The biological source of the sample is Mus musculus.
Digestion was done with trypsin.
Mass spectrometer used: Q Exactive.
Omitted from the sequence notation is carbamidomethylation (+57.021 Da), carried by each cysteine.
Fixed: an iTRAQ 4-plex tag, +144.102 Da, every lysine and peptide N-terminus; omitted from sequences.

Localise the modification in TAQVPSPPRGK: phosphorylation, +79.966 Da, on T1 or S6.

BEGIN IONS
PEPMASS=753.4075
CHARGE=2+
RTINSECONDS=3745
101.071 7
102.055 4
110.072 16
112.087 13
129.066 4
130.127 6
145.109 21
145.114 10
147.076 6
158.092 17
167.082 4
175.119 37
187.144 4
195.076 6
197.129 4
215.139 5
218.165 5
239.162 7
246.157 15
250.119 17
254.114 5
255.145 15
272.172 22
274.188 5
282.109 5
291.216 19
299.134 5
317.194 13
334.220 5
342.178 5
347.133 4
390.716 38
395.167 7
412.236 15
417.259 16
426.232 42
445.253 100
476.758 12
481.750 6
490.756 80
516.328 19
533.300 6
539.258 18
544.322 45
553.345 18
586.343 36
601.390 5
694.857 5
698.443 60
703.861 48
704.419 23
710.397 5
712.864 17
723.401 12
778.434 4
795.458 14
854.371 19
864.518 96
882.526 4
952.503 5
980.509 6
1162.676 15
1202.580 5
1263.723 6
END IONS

The peptide is TAQVPS[+79.9663]PPRGK; the site is S6. The observation of b1 at 246.157, b3 at 445.253 and b4 at 544.322 is consistent with S6 and inconsistent with T1.

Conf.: very high
Labelled peaks:
- 445.253: b3
- 864.518: y7-H3PO4
- 698.443: y5
- 544.322: b4
- 704.419: precursor-H3PO4(2+)
- 145.109: intact tag
- 516.328: a4
- 291.216: y1
- 417.259: a3
- 246.157: b1
- 1162.676: y10-H3PO4
- 112.087: Imm-R-NH3
- 317.194: b2
- 101.071: Imm-Q
- 481.750: y7(2+)
- 601.390: y4
- 274.188: y1-NH3
- 710.397: b6-H3PO4
- 218.165: a1